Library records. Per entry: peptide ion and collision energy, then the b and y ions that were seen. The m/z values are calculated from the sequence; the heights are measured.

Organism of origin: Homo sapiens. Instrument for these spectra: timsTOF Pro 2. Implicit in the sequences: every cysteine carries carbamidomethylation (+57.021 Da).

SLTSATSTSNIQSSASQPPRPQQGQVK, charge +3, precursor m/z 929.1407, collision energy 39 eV
201.123 <54> [b2] 302.171 <71> [b3]
460.240 <67> [b5] 561.288 <53> [b6]
567.823 <71> [y10^2] 648.320 <37> [b7]
675.368 <59> [y12^2] 754.402 <86> [y14^2]
784.431 <88> [y7] 797.918 <66> [y15^2]
861.948 <85> [y16^2] 975.511 <81> [y18^2]
1019.027 <62> [y19^2] 1063.527 <78> [b11]
1069.551 <90> [y20^2] 1113.067 <50> [y21^2]
1114.051 <100> [b22^2] 1163.591 <63> [y22^2]
1199.109 <57> [y23^2] 1242.625 <53> [y24^2]
1293.149 <46> [y25^2] 1420.766 <36> [y13]

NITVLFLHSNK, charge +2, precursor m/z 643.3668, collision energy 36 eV
329.182 <49> [b3] 348.188 <92> [y3]
428.250 <25> [b4] 485.247 <68> [y4]
598.331 <100> [y5] 745.399 <35> [y6]
858.483 <43> [y7] 957.552 <51> [y8]
1058.599 <40> [y9]

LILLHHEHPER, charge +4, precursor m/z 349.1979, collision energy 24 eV
201.111 <88> [y3^2] 304.162 <63> [y2]
364.234 <92> [b6^2] 401.214 <88> [y3]
402.691 <91> [y6^2] 471.220 <85> [y7^2]
538.273 <71> [y4] 584.305 <100> [y9^2]
667.316 <68> [y5] 804.375 <48> [y6]
856.504 <54> [b7]

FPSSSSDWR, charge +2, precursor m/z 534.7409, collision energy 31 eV
361.198 <100> [y2] 563.257 <95> [y4]
650.289 <34> [y5] 708.284 <37> [b7]
737.321 <48> [y6] 824.353 <70> [y7]
921.406 <56> [y8]

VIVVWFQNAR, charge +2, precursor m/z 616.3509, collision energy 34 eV
312.228 <63> [b3] 411.297 <54> [b4]
488.258 <68> [y4] 597.376 <51> [b5]
635.326 <100> [y5] 744.444 <31> [b6]
821.405 <65> [y6] 920.474 <50> [y7]
1019.542 <49> [y8]

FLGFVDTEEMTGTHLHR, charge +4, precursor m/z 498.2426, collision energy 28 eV
312.178 <65> [y2] 318.181 <63> [b3]
360.699 <65> [y6^2] 411.222 <92> [y7^2]
425.262 <65> [y3] 465.250 <46> [b4]
476.743 <50> [y8^2] 541.264 <100> [y9^2]
562.321 <71> [y4] 564.318 <37> [b5]
605.785 <71> [y10^2] 656.309 <67> [y11^2]
663.369 <27> [y5] 679.345 <56> [b6]
713.823 <59> [y12^2] 720.390 <75> [y6]
780.393 <42> [b7] 821.438 <63> [y7]

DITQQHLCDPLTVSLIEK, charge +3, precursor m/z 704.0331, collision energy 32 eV
389.239 <38> [y3] 500.308 <95> [y9^2]
556.245 <83> [b9^2] 589.356 <36> [y5]
604.772 <47> [b10^2] 637.837 <100> [y11^2]
661.314 <68> [b11^2] 688.424 <43> [y6]
711.838 <74> [b12^2] 789.472 <76> [y7]
836.426 <32> [b7] 890.967 <72> [y15^2]
902.556 <44> [y8] 941.491 <87> [y16^2]
996.457 <37> [b8] 999.608 <66> [y9]
1111.484 <95> [b9] 1208.536 <36> [b10]